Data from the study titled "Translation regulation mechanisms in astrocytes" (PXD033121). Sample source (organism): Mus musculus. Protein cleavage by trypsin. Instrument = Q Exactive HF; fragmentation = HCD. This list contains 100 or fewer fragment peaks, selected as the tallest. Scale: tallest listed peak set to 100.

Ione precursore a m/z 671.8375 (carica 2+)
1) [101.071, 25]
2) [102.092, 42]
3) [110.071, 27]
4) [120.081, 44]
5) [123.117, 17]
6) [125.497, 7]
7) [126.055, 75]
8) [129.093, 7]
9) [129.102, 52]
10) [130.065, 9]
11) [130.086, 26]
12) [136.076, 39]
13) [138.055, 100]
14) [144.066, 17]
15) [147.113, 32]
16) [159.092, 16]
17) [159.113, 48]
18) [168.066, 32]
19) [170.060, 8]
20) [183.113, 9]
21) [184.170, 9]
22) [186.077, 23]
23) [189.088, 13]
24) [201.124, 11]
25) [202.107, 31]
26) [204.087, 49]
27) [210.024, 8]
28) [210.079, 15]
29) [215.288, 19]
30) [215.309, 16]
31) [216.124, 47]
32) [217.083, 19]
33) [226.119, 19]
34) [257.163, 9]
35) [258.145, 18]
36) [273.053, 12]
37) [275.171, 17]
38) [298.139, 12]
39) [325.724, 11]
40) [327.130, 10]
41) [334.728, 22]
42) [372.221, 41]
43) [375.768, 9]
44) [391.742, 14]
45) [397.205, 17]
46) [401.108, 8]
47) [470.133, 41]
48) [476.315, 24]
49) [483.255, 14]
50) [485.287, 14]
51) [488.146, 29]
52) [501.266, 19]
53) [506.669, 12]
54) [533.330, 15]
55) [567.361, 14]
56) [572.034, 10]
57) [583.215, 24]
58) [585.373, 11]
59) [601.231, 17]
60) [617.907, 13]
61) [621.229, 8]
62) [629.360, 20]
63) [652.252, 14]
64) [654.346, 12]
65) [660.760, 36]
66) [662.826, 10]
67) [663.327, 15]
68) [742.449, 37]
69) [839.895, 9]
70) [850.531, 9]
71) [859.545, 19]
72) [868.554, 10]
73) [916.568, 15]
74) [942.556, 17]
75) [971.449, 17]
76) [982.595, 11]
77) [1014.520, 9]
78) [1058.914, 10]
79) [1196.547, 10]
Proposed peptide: C[Pyro-carbamidomethyl]EQSLLKEPQK
Reliability: likely, 75%
Matched peaks: 101.071 immonium Q | 129.102 y1-H2O | 130.086 y1-NH3 | 147.113 y1 | 258.145 y2-NH3 | 273.053 b2 | 275.171 y2 | 372.221 y3 | 401.108 b3 | 470.133 b4-H2O | 483.255 y4-H2O | 488.146 b4 | 501.266 y4 | 583.215 b5-H2O | 601.231 b5 | 629.360 y5 | 662.826 precursor-H2O 2+ | 663.327 precursor-NH3 2+ | 742.449 y6 | 942.556 y8 | 971.449 b8 | 1196.547 b10